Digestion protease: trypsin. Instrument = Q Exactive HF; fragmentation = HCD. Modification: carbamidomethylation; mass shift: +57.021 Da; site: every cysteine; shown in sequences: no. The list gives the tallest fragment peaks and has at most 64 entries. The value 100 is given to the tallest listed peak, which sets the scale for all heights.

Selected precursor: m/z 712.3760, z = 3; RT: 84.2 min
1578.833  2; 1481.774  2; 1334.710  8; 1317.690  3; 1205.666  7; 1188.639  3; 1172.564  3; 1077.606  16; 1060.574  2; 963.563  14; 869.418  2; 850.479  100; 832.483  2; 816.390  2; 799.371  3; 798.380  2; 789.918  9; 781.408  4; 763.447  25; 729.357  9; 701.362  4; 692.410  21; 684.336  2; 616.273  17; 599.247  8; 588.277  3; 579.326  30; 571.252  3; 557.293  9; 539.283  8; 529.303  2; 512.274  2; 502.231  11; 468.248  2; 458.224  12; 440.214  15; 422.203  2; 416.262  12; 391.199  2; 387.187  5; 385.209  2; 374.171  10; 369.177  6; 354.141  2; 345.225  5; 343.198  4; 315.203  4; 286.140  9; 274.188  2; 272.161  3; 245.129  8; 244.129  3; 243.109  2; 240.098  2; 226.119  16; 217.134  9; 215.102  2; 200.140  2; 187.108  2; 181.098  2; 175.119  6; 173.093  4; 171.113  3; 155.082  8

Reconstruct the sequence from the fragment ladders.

Given a precursor m/z of 712.3760 and a charge of 3+, the neutral mass equals 2134.106 Da.

y ladder, starting at 19.018 for water plus a proton, read from the C-terminus:
y1 175.119: +156.101 = R
y2 274.188: +99.069 = V
y3 345.225: +71.037 = A
y4 416.262: +71.037 = A
y5 579.326: +163.064 = Y
y6 692.410: +113.084 = L/I
y7 763.447: +71.037 = A
y8 850.479: +87.032 = S
y9 963.563: +113.084 = L/I
y10 1077.606: +114.043 = N
y11 1205.666: +128.060 = Q
y12 1334.710: +129.044 = E
y13 1481.774: +147.064 = F
y14 1578.833: +97.059 = P
Between the last y ion and the whole peptide (MH+): 556.28 = an unread stretch

b fragments, read from the N-terminus, starting with one proton (1.007):
b2 173.093: +172.086 = possibly A + T (order not shown)
b3 244.129: +71.036 = A
b4 343.198: +99.069 = V
b5 458.224: +115.026 = D
b6 557.293: +99.069 = V
b(n) 1172.564: +615.271 = an unread stretch

Sequence with mass gaps: (172.086 Da)AVDVPFEQNLSALYAAVR. Read L as L or I.

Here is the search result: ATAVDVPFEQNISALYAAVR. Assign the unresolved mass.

172.086: AT, 172.085 by calculation
Peptide mass: 2134.106 Da (calculated).

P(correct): 0.99
Peak assignments:
155.082 b2-H2O
171.113 int(AV)
173.093 b2
175.119 y1
187.108 int(VD-CO)
215.102 int(VD)
217.134 int(PF-CO)
226.119 b3-H2O
243.109 int(QN)
244.129 b3
245.129 int(PF)
272.161 int(TAV)
274.188 y2
286.140 int(AVD)
315.203 a4
343.198 b4
345.225 y3
374.171 int(PFE)
385.209 int(AVDV)
387.187 int(TAVD)
416.262 y4
440.214 b5-H2O
458.224 b5
502.231 int(PFEQ)
539.283 b6-H2O
557.293 b6
579.326 y5
616.273 int(PFEQN)
692.410 y6
729.357 int(PFEQNI)
763.447 y7
781.408 y14-NH3 2+
789.918 y14 2+
850.479 y8
963.563 y9
1060.574 y10-NH3
1077.606 y10
1172.564 b11
1188.639 y11-NH3
1205.666 y11
1317.690 y12-NH3
1334.710 y12
1481.774 y13
1578.833 y14